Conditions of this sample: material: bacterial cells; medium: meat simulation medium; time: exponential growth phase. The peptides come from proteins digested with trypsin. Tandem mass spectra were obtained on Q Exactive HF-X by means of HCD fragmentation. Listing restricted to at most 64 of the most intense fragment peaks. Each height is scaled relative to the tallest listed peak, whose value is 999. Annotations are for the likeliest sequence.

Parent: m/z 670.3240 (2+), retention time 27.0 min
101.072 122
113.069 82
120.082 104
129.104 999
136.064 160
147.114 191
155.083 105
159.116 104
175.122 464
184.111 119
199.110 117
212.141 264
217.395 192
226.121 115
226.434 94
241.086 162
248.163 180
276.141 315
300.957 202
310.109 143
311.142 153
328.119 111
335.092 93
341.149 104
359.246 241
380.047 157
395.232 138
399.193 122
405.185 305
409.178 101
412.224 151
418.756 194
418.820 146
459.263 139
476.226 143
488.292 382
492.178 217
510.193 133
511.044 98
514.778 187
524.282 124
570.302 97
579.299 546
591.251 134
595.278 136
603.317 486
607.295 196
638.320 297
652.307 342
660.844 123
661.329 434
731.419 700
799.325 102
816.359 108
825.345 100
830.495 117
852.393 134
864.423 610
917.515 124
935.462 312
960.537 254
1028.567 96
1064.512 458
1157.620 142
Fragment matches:
  120.082 immonium F
  129.104 y1-H2O
  147.114 y1
  212.141 b2-CH4SO
  248.163 y2
  276.141 b2
  395.232 y3
  405.185 b3
  412.224 b4-CH4SO
  476.226 b4
  524.282 y4
  638.320 parent-CH4SO^2
  661.329 parent-H2O^2
  799.325 b7-NH3
  816.359 b7
  864.423 y7
  935.462 y8
  1064.512 y9
Assignment: M(+15.99)KEAPNEEFTK - almost certain
Modified residues: oxidation on M1
Monoisotopic mass: 1338.6126 Da
Mass error: +15.6 ppm
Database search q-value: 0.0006
Source protein: UvrABC system protein C (uvrC, A0A1D2JQY3)
Protein's organism: Brochothrix thermosphacta
Observed mass: 1338.633 Da
Order not fixed by the main ion series: M1-K2, P5-E7